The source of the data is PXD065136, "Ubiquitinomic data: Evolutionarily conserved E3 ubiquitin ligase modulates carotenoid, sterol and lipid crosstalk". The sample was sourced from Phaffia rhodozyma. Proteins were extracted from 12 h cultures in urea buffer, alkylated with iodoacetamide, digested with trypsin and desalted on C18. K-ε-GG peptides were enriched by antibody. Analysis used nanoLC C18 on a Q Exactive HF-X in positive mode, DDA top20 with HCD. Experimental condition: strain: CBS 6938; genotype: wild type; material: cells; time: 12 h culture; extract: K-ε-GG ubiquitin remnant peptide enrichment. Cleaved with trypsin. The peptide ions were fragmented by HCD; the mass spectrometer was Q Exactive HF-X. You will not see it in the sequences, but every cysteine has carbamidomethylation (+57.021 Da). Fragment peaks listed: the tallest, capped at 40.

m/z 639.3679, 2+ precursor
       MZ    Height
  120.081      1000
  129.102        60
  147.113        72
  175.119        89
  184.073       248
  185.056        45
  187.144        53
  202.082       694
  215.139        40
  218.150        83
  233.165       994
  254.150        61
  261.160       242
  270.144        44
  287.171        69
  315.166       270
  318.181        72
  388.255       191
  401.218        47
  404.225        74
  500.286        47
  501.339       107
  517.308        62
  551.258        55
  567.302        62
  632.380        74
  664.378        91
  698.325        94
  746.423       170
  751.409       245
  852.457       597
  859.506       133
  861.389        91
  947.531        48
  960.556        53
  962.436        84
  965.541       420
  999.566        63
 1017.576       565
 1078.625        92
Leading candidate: FLGTLNMLGLAK
Match confidence: 0.99
Alternatives: none found
Modified residues: none | Calculated mass: 1276.7213 Da | Share of listed intensity explained: 53% | Cleavages seen: 9 of 11 | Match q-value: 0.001 | Species: Phaffia rhodozyma | Specificity: one end was not made by the enzyme | Order taken from the database: F1-L2, G9-L10
Peak annotations: 120.08 is immonium F | 233.17 is a2 | 1017.58 is y10 | 261.16 is b2 | 388.26 is y4 | 746.42 is y7 | 859.51 is y8 | 501.34 is y5 | 218.15 is y2 | 632.38 is y6 | 147.11 is y1 | 318.18 is b3 | 999.57 is y10-H2O | 129.10 is y1-H2O | 187.14 is internal TL-CO | 960.56 is y9 | 500.29 is y10-H2O²⁺ | 401.22 is b4-H2O | 215.14 is internal TL